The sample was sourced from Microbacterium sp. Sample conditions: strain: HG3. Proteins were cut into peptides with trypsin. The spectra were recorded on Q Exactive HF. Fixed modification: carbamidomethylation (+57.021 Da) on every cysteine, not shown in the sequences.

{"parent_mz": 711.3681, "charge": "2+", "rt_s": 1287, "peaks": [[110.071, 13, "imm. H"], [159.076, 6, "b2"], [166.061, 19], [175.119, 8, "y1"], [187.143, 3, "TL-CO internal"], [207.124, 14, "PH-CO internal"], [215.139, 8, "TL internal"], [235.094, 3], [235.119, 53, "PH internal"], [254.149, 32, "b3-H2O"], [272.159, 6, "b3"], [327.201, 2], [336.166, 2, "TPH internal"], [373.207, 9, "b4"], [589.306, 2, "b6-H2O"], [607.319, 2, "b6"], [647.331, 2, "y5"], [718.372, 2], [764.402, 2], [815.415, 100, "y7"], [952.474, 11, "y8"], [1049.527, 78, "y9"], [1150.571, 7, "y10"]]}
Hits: {"GTLTPHPASQWAR": "99%"}
Mass error: +0.4 ppm
Matched intensity: 93%
Backbone bonds with an ion: 7 of 12
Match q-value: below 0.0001
Observed mass: 1420.722 Da
Residues whose order the peaks leave open: G1-T2, P7-A8, S9-A12